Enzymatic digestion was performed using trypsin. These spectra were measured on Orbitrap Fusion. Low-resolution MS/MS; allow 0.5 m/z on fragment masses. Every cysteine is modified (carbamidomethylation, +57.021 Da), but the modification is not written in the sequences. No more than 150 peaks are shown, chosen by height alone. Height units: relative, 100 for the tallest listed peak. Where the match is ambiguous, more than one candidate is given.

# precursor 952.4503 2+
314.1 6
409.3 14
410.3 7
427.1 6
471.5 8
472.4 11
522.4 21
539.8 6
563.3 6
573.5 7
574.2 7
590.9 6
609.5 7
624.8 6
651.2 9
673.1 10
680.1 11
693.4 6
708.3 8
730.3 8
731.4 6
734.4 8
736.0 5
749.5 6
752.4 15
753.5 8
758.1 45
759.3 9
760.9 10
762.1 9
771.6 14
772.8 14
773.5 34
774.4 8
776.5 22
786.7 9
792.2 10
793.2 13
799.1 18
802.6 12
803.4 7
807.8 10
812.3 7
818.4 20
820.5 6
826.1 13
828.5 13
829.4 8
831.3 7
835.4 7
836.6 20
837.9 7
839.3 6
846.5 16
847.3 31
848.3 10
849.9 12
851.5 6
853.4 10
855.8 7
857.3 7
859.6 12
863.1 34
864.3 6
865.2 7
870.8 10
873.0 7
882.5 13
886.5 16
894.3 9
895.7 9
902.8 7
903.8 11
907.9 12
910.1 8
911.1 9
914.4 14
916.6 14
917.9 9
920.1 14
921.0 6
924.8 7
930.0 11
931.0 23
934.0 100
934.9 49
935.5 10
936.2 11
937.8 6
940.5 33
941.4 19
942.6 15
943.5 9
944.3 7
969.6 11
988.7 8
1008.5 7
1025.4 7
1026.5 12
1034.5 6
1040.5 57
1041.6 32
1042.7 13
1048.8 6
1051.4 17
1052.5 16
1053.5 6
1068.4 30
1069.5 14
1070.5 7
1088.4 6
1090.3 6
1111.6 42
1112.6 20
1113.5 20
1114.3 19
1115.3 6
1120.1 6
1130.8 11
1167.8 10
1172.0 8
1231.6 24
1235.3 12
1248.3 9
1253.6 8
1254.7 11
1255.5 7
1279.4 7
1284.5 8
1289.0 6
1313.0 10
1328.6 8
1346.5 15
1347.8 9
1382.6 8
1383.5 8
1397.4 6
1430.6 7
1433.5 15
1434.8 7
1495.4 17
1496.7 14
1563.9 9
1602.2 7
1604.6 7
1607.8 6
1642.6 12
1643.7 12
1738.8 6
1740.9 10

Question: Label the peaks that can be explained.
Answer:
409.3  y3
522.4  y4
651.2  y5
752.4  y6
853.4  y7
940.5  y8
1068.4  y9
1231.6  y10
1346.5  y11
1433.5  y12
846.5  y14^2+
1051.4  b9
1253.6  b11
1382.6  b12
734.4  y6-H2O
835.4  y7-H2O
1328.6  y11-H2O
818.4  b7-H2O
1034.5  b9-NH3
314.1  a3
753.5  y6 isotope
941.4  y8 isotope
1069.5  y9 isotope
1383.5  b12 isotope

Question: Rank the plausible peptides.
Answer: LVEESDYQSTTELFSR - firm, 99%

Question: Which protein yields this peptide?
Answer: Eukaryotic translation initiation factor 3 subunit J (KP509_01G111000, A0A8T2VJN2), residues 122 to 137.

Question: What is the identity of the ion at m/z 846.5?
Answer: Peak m/z 846.5 -> y14^2+: the last 14 residues (EESDYQSTTELFSR), charge 2+.

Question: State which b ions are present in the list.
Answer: b9, b11 and b12.

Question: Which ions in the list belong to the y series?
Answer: y3, y4, y5, y6, y7, y8, y9, y10, y11, y12 and y14.